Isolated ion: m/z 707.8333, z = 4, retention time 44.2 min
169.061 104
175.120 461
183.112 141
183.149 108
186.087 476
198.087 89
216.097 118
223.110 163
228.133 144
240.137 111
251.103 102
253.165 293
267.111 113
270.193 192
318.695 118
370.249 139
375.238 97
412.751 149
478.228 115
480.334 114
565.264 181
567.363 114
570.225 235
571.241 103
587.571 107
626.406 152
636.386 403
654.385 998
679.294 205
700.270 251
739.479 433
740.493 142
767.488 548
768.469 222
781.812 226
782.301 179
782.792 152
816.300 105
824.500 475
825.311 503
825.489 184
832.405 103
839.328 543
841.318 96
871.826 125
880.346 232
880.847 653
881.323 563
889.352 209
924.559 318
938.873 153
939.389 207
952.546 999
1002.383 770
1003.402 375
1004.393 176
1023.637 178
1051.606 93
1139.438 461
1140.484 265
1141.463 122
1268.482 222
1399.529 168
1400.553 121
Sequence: IRPISSIGQVQSYMEHYC[Carbamidomethyl]NSSTDR - 0.99
Formula: C118H186N36O41S2 | Theoretical neutral mass: 2827.3018 Da | Precursor mass error: +0.8 ppm | Backbone bonds with an ion: 19 of 23 | Source protein: Sperm acrosome-associated protein 9 (SPACA9, Q96E40) | Residues: 40-63 | Precursor neutral mass: 2827.304 Da | Order not fixed by the main ion series: I1-R2, P3-I4, S21-D23
Fragment annotation: y1 175.120; internal-GQ 186.087; internal-QS-H2O 198.087; internal-QS 216.097; internal-QV 228.133; internal-SY 251.103; b2-NH3 253.165; b2 270.193; b6-H2O 2+ 318.695; b7-H2O 2+ 375.238; b8 2+ 412.751; y4 478.228; b4 480.334; y5 565.264; b5 567.363; y9 2+ 570.225; b6-H2O 636.386; b6 654.385; y6 679.294; y11 2+ 700.270; a7 739.479; b7 767.488; y12 2+ 781.812; y13-H2O 2+ 816.300; b8 824.500; y13 2+ 825.311; y7 839.328; y14-H2O 2+ 880.346; y14-NH3 2+ 880.847; y14 2+ 889.352; a9 924.559; y15 2+ 938.873; b9 952.546; y8 1002.383; b10 1051.606; y9 1139.438; y10 1268.482; y11 1399.529

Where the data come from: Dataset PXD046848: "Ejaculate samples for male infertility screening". The biological source of the sample is Homo sapiens. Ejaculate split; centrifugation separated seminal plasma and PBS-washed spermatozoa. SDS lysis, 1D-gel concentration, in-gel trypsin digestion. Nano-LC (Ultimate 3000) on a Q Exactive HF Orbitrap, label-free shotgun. The sample: material: spermatozoa; clinical group: healthy normozoospermic fertile. Digestion was done with trypsin. Spectrometer: Q Exactive HF.